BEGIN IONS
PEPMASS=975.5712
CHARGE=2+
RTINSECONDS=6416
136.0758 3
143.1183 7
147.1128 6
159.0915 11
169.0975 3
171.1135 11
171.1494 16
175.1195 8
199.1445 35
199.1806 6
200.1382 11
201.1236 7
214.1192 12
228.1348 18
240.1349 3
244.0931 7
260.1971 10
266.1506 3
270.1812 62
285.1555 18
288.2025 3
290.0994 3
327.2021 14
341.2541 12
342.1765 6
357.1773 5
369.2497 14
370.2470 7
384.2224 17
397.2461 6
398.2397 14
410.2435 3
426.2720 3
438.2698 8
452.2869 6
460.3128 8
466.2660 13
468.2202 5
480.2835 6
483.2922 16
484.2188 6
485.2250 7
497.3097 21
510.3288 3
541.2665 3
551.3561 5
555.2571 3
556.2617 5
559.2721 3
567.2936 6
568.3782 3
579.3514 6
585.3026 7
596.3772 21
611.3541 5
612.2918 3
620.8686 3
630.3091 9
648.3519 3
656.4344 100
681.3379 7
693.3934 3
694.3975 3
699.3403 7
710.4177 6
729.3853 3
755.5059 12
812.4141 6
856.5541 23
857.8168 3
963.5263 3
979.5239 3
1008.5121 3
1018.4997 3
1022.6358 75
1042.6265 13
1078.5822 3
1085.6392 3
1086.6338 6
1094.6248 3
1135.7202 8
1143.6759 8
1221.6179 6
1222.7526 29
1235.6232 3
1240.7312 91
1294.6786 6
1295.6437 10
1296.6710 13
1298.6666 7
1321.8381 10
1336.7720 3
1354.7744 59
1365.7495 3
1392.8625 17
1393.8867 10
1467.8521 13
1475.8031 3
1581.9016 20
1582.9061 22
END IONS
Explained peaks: y1 +K at 147.1128; y2 +I at 260.1971; y4 +SI at 460.3128; y6 +PV at 656.4344; y7 +V at 755.5059; y8 +T at 856.5541; y9 +W at 1042.6265; y10 +T at 1143.6759; y11 +P at 1240.7312; y11(2+) at 620.8686; y12 +N at 1354.7744; y13 +I at 1467.8521; y14 +N at 1581.9016; b2 +VV at 199.1445; b3 +A at 270.1812; b4 +V at 369.2497; b5 +N at 483.2922; b6 +I at 596.3772; b7 +N at 710.4177; y12-18 at 1336.7720; b5-17 at 466.2660; b6-17 at 579.3514; b7-17 at 693.3934; a2 at 171.1494; a4 at 341.2541; a6 at 568.3782; internal-VA-28 at 143.1183; internal-VA at 171.1135; internal-NI-28 at 200.1382; internal-TV at 201.1236; internal-VN at 214.1192; internal-NI at 228.1348; internal-AVN at 285.1555; internal-VNI at 327.2021; internal-NIN at 342.1765; internal-VAVN at 384.2224; internal-TVPV at 397.2461; internal-AVNI at 398.2397; internal-PVSII at 510.3288; internal-PTWTV at 585.3026; imm(W) at 159.0915; y14 isotope at 1582.9061
Best hit: VVAVNINPTWTVPVSIIK
How sure: 99%
Modified residues: none
Precursor error: -3.7 ppm
Matched intensity: 65%
Backbone bonds with an ion: 14 of 17
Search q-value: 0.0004
Another precursor seems to contribute: SSDIGVAVSIPGGLVTPIIR, 2+, precursor 976.06. Ions: y1 at 175.1195; y2 at 288.2025; b3 at 290.0994; b6 at 559.2721; b7 at 630.3091; y10 at 1022.6358; y11 at 1135.7202; y12 at 1222.7526; y14 at 1392.8625

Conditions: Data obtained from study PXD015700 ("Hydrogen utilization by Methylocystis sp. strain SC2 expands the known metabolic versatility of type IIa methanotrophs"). The sample derives from Methylocystis hydrogenophila. Proteolysis was carried out with trypsin. The peptides were measured on Q Exactive.